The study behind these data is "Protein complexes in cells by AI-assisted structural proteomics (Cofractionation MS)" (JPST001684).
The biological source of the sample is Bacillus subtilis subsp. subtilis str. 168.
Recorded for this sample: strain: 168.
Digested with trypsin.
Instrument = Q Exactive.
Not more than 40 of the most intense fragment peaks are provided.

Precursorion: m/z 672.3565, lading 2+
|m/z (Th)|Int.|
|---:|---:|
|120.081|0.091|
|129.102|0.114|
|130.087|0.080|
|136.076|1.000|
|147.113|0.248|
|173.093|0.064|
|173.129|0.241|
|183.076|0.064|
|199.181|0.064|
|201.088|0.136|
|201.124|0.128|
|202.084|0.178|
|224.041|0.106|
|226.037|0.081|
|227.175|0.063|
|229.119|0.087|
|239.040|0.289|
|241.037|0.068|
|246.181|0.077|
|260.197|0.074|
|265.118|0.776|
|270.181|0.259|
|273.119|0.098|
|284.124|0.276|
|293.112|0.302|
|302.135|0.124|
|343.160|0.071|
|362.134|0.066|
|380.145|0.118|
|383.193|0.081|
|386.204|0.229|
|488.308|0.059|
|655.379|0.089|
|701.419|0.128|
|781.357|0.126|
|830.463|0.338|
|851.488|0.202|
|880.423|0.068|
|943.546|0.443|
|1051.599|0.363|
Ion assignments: no ion series assigned
Candidate sequences: unidentified
Neutral mass: 1342.698 Da